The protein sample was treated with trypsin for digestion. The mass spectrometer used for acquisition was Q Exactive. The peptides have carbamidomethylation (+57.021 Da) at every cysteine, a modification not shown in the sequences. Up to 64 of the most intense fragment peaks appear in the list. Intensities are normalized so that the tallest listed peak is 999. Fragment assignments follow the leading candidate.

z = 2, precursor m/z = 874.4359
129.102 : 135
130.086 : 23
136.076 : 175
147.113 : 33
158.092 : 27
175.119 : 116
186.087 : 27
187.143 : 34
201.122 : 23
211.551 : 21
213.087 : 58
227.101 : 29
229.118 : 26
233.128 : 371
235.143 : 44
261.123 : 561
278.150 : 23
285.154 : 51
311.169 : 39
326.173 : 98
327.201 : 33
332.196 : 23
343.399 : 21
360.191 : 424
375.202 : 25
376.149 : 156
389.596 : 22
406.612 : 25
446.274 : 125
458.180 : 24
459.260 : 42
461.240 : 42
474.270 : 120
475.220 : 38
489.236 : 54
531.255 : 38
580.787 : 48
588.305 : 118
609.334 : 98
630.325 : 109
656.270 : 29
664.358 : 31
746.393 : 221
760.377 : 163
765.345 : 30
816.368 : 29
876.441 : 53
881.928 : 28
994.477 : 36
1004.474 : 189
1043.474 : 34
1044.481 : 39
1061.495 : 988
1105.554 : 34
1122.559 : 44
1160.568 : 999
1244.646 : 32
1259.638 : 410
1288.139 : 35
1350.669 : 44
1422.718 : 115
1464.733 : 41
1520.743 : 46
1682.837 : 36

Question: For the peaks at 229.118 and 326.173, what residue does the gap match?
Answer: With a residue mass of 97.053, proline (P) matches the gap of 97.055.

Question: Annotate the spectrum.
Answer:
  136.076 imm. Y
  158.092 y1-NH3
  175.119 y1
  201.122 a2
  213.087 internal DP
  229.118 b2
  233.128 internal PY-CO
  261.123 internal PY
  326.173 b3
  360.191 internal PYV
  376.149 internal DPY
  446.274 y4
  459.260 internal PYVV
  461.240 a4
  475.220 internal DPYV
  489.236 b4
  531.255 y9^2
  580.787 y10^2
  588.305 b5
  609.334 y5
  630.325 y11^2
  746.393 y6
  760.377 y13^2
  1004.474 y8
  1043.474 y9-H2O
  1044.481 y9-NH3
  1061.495 y9
  1160.568 y10
  1259.638 y11
  1422.718 y12

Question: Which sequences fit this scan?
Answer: {"LDPYVVGEEHYTVAR": "firm"}

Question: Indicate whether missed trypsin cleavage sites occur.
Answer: No.

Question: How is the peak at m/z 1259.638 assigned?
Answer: Peak at m/z 1259.638, assigned y11: the last 11 residues (VVGEEHYTVAR), charge 1+.